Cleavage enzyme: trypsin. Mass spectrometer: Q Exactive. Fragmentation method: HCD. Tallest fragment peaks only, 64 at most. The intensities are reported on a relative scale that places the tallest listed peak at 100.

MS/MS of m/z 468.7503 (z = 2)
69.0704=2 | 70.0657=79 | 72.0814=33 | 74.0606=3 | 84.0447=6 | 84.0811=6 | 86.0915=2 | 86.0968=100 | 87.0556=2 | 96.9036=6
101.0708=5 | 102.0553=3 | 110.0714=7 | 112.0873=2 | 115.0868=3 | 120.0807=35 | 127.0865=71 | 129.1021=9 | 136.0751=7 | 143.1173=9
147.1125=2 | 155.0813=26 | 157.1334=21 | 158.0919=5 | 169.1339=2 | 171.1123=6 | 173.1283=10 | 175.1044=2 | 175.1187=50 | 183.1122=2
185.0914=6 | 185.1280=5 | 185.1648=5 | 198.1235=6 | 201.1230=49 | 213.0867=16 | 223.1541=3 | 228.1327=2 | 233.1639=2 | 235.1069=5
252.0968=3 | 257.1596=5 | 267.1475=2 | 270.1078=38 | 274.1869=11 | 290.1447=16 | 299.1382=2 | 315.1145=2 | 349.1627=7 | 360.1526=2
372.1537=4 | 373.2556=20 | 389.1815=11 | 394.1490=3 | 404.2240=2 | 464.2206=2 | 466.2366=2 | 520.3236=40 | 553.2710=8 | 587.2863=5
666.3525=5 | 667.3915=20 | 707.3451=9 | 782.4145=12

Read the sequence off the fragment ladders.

Taking the precursor at m/z 468.7503 with its charge of 2+, we get a neutral mass of 935.486 Da.

The y ladder begins at 19.018 (water plus a proton) and is read from the C-terminus:
y1 175.1187: +156.1009 = R
y2 274.1869: +99.0682 = V
y3 373.2556: +99.0687 = V
y4 520.3236: +147.0680 = F
y5 667.3915: +147.0679 = F
y6 782.4145: +115.0230 = D
The last y ion falls 154.08 short of MH+, which corresponds to maybe G + P; order not shown

b series, N-terminal residue first, counted from a proton (1.007):
b2 155.0813: +154.0740 = maybe G + P; order not shown
b3 270.1078: +115.0265 = D

Combined: [gap 154.0740]DFFVVR. These steps give only the mass of each gap.

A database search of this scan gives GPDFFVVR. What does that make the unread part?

GP accounts for the 154.0740 gap (calc. 154.074).
The whole peptide comes to 935.487 Da, against 935.486 measured.

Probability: 0.99
Matched peaks: 175.1187 y1, 274.1869 y2, 373.2556 y3, 520.3236 y4, 667.3915 y5, 782.4145 y6, 155.0813 b2, 270.1078 b3, 158.0919 y1-NH3, 257.1596 y2-NH3, 252.0968 b3-H2O, 127.0865 a2, 185.0914 internal PD-CO, 213.0867 internal PD, 360.1526 internal PDF, 70.0657 imm P, 72.0814 imm V, 112.0873 imm R-NH3, 120.0807 imm F